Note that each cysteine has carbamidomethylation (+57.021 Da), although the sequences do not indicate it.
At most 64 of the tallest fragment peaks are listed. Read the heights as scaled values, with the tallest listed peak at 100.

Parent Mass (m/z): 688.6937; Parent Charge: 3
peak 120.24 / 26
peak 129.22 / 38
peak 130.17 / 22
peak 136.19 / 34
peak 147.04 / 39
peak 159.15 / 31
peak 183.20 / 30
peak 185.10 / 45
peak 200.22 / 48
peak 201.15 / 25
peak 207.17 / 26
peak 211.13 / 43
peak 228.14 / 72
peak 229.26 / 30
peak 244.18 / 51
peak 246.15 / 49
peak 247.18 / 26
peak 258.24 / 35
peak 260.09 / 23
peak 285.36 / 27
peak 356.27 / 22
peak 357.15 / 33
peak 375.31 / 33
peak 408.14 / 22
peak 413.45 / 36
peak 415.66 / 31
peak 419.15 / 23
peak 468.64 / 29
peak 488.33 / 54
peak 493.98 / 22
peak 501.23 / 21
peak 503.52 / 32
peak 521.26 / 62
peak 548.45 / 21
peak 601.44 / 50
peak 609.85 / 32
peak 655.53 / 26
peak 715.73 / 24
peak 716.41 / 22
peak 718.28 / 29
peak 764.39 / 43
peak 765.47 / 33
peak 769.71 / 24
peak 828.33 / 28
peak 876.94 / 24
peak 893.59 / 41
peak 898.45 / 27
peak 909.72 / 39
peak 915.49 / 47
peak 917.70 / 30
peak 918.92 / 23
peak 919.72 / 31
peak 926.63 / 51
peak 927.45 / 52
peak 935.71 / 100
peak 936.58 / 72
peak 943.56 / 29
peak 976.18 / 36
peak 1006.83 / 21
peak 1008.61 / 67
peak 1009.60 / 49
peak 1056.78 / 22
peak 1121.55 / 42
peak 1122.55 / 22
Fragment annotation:
y1 +K 147.04
y2 +V 246.15
y3 +E 375.31
y4 +L 488.33
y5 +L 601.44
y6 +Y 764.39
y7 +E 893.59
y8 +D 1008.61
y9 +I 1121.55
y16(2+) 976.18
b2 +LN 228.14
b4(2+) +NA 207.17
b8 943.56
b9 +I 1056.78
a2 200.22
imm. Y 136.19
imm. W 159.15
y8+i 1009.60
y9+i 1122.55
Sequences that fit: {"LNNADKTWIDEYLLEVK": 0.99}
Modifications: none; Precursor error: +0.8 ppm; Share of listed intensity explained: 34%; Bond coverage: 12 of 16; Measured neutral mass: 2063.059 Da; Residues the ladder does not order: N3-A4, D5-W8

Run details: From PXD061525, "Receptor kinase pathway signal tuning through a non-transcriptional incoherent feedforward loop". The specimen is from Arabidopsis thaliana. Anti-GFP immunoprecipitation of MAKR5-GFP, SDS-PAGE, in-gel trypsin digestion (5 lane slices for shotgun, or MAKR5 band for phospho analysis); nano-LC C18 on an Orbitrap Fusion, DDA top speed, HCD, ion-trap MS2. Recorded for this sample: treatment: mock; material: seedlings; time: 2 h treatment; extract: anti-GFP immunoprecipitate, MAKR5 gel band 60-100 kDa. The digesting enzyme was trypsin. Spectra were acquired on Orbitrap Fusion. The fragment scans are low resolution (about ±0.5 m/z).